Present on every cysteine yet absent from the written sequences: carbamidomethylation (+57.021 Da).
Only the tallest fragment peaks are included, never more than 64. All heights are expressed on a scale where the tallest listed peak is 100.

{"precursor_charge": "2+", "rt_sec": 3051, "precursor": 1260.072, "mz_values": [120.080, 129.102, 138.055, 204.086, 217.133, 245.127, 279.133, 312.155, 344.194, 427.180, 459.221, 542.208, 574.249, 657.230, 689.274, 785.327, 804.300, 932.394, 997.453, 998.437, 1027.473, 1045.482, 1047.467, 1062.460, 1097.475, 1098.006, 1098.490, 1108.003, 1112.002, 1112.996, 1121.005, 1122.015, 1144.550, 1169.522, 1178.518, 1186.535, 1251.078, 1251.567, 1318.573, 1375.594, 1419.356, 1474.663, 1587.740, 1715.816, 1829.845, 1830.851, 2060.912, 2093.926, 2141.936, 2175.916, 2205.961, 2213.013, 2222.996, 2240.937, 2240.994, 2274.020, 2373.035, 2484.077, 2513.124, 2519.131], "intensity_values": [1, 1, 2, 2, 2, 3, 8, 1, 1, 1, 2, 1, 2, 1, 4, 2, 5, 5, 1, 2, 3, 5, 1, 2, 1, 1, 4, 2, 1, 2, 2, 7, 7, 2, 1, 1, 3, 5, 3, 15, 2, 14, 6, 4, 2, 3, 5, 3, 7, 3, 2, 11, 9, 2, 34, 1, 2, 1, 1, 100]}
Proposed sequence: FPVDDDDKIVGGYTCRESSVPY
Est. probability: 99%
Chemical formula: C110H163N27O39S
Share of listed intensity explained: 88%
Cleavages seen: 15 of 21
Source protein: Anionic trypsin-2 (Prss2, P07146)
Organism: Mus musculus
Stretches of unproven order: G12-Y13, T14-S19
What each peak is:
279.133	y2
1098.490	y9
1318.573	y11
1375.594	y12
1474.663	y13
1587.740	y14
1715.816	y15
1830.851	y16
2060.912	y18
2175.916	y19
1186.535	y21++
245.127	b2
344.194	b3
459.221	b4
574.249	b5
689.274	b6
804.300	b7
932.394	b8
1045.482	b9
1144.550	b10
2141.936	b19
2240.994	b20
1121.005	b20++
1169.522	b21++
1027.473	b9-H2O
1062.460	b19-H2O++
2222.996	b20-H2O
1112.002	b20-H2O++
217.133	a2
2213.013	a20
1251.078	prec-H2O++
1251.567	prec-NH3++
2519.131	prec
312.155	PVD internal
427.180	PVDD internal
542.208	PVDDD internal
657.230	PVDDDD internal
120.080	Imm-F

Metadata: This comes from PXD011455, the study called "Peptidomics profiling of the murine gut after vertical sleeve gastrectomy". The sample analysed here came from Mus musculus. Sample details: extract: 80% acetonitrile supernatant, HLB solid phase extraction, reduced and alkylated peptides. These are peptides measured without any protease digest. Instrument of acquisition: Q Exactive.